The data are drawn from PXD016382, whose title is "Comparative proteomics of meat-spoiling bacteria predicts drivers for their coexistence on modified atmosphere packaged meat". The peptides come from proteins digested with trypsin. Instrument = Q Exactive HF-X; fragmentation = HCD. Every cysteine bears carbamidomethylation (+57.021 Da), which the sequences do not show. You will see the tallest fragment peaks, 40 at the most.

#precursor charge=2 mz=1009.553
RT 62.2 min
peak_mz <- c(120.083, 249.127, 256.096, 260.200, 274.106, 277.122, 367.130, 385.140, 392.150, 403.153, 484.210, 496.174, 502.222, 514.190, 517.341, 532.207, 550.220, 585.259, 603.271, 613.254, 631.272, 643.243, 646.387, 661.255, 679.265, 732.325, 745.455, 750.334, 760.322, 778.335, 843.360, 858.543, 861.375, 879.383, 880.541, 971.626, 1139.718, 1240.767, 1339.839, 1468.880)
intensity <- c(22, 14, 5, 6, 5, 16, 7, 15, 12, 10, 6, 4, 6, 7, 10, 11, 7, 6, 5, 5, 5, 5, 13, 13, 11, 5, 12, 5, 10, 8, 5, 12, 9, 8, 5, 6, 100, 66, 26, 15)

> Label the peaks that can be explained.
260.20 y2
517.34 y5
646.39 y6
745.46 y7
858.54 y8
971.63 y9
1139.72 y11
1240.77 y12
1339.84 y13
1468.88 y14
277.12 b2
392.15 b3
550.22 b5
679.27 b6
778.34 b7
879.38 b8
532.21 b5-H2O
661.26 b6-H2O
760.32 b7-H2O
861.38 b8-H2O
249.13 a2
256.10 int DGT-H2O
274.11 int DGT
403.15 int EDGT
120.08 Imm-F

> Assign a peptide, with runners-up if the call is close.
FEDGTEVTPALLVESGIIK
Conf.: 0.99

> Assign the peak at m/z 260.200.
Identity of m/z 260.200: y2 - the last 2 residues (IK), charge 1+.

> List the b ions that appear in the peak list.
b2, b3, b5, b6, b7 and b8.